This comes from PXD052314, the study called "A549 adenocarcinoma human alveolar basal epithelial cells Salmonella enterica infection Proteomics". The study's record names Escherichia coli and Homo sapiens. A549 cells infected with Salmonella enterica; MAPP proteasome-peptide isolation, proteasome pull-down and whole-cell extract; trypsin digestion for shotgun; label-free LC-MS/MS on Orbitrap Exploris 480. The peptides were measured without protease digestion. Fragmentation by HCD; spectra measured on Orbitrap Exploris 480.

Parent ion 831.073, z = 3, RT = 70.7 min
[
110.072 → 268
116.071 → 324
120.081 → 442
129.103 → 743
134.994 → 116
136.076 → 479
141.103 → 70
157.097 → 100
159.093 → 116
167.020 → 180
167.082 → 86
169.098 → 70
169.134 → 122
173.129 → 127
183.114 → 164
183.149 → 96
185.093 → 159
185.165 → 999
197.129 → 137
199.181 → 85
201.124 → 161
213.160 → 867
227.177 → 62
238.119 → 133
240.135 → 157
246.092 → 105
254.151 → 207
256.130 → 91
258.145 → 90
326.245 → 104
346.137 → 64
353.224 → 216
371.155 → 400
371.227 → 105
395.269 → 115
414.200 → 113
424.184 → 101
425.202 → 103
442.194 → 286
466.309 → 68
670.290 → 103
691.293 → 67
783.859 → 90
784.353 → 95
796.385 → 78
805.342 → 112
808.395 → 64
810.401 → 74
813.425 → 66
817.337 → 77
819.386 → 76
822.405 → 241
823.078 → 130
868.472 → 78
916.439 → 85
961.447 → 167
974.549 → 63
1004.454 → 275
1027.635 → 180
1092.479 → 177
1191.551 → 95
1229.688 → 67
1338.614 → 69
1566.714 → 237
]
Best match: VIISAPSADAPMFVMGVNHEKYD
Confidence: firm, 99%
PTMs: none | Formula: C111H171N27O34S2 | Monoisotopic mass: 2490.1923 Da | Bonds covered: 11 of 22 | Species: Homo sapiens | Neutral mass: 2490.197 Da | Order not shown by the fragments: V1-I2, S4-A5, P6-D9, P11-M12, G16-V17, N18-E20, K21-D23
Ion assignments: 425.202 (y3) | 805.342 (y6) | 961.447 (y8) | 1092.479 (y9) | 1191.551 (y10) | 1338.614 (y11) | 1566.714 (y13) | 783.859 (y13++) | 819.386 (y14++) | 1004.454 (y18++) | 213.160 (b2) | 326.245 (b3) | 395.269 (b4-H2O) | 466.309 (b5-H2O) | 185.165 (a2) | 129.103 (internal GV-CO) | 141.103 (internal AP-CO) | 157.097 (internal GV) | 167.082 (internal PS-H2O) | 169.098 (internal AP) | 173.129 (internal IS-CO) | 183.114 (internal IS-H2O) | 185.093 (internal PS) | 199.181 (internal II-CO) | 201.124 (internal IS) | 227.177 (internal II) | 238.119 (internal SAP-H2O) | 240.135 (internal EK-H2O) | 256.130 (internal SAP) | 258.145 (internal EK) | 371.155 (internal PSAD) | 442.194 (internal PSADA) | 110.072 (imm(H)) | 120.081 (imm(F)) | 136.076 (imm(Y))